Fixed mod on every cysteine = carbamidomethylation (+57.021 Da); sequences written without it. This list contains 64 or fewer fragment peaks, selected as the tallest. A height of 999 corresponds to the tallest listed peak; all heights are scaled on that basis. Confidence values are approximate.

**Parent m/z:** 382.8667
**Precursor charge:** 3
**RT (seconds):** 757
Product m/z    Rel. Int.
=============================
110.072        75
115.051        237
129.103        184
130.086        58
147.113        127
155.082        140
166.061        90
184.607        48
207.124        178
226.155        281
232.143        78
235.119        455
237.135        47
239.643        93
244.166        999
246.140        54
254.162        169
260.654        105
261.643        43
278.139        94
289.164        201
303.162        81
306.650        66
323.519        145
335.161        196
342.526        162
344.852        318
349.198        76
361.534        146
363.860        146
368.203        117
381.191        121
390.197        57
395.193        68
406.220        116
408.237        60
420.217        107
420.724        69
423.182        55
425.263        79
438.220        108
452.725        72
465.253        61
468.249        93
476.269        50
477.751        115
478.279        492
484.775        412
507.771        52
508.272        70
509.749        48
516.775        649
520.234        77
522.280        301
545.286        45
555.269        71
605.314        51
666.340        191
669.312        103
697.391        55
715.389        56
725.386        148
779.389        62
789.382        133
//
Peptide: GGPRPGM[Oxidation]PHPK
Certainty: almost certain
Modifications: oxidation on M7
Formula: C49H79N17O13S
Calculated mass: 1145.5764 Da
Matched intensity: 69%
Cleavages seen: 9 of 10
Source protein: PILR alpha-associated neural protein (PIANP, Q8IYJ0)
Position in protein: 257-267
Measured neutral mass: 1145.578 Da
Fragment assignments: 110.072: imm H; 115.051: b2; 129.103: y1-18; 130.086: y1-17; 147.113: y1; 155.082: GP internal; 184.607: b4^2+; 207.124: PH-28 internal; 226.155: y2-18; 235.119: PH internal; 239.643: y4^2+; 244.166: y2; 254.162: PR internal; 261.643: b6^2+; 335.161: b7^2+; 344.852: y9^3+; 361.534: precursor-64^3+; 363.860: y10^3+; 368.203: b4; 390.197: y7^2+; 408.237: GPRP internal; 465.253: b5; 468.249: y8^2+; 478.279: y4; 484.775: y9-64^2+; 516.775: y9^2+; 522.280: b6; 545.286: y10^2+; 555.269: PRPGM[Oxidation] internal; 605.314: b7-64; 669.312: b7; 715.389: y7-64; 779.389: y7

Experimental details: The sample derives from Homo sapiens. The peptides result from digestion with trypsin. How were the ions fragmented? By HCD.